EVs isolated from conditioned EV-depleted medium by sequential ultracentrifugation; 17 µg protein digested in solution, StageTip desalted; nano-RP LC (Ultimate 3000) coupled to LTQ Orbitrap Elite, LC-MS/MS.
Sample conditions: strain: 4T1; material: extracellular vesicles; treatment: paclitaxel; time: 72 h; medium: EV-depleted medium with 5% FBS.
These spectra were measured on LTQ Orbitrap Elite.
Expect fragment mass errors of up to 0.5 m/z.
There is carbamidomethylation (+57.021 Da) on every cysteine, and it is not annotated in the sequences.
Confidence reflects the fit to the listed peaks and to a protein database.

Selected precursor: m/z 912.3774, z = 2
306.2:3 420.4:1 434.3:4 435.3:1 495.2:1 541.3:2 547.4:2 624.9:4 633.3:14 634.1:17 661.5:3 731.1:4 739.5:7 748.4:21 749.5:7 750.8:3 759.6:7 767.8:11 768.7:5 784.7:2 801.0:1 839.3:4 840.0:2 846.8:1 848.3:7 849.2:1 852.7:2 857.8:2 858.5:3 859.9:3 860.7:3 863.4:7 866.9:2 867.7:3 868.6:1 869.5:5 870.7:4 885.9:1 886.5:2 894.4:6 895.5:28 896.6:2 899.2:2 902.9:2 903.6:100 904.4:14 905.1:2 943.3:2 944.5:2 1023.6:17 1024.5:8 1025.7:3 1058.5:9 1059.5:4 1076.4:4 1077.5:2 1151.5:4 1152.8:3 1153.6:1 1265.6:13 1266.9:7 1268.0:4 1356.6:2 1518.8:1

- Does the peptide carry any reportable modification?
  Nope.

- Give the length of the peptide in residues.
  15 amino acid residues.

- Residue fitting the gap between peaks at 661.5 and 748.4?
  For a gap of 86.9, the match is serine (S), with residue mass 87.0.

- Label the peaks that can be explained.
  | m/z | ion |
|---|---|
| 306.2 | y2+ |
| 434.3 | y3+ |
| 435.3 | y3+ isotope |
| 541.3 | b5-H2O+ |
| 547.4 | y4+ |
| 633.3 | y10++ |
| 661.5 | y5+ |
| 739.5 | y12++ |
| 748.4 | y6+ |
| 749.5 | y6+ isotope |
| 767.8 | y13++ |
| 863.4 | y7+ |
| 903.6 | precursor-H2O++ |
| 944.5 | b8-NH3+ |
| 1023.6 | y8+ |
| 1024.5 | y8+ isotope |
| 1058.5 | b9-H2O+ |
| 1076.4 | b9+ |
| 1077.5 | b9+ isotope |
| 1151.5 | y9+ |
| 1265.6 | y10+ |

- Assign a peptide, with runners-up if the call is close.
  ECGPDNKCDSNLQMR, 0.99

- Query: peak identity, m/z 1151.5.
  The annotation at m/z 1151.5 is y9+, which stands for the last 9 residues (KCDSNLQMR), charge 1+.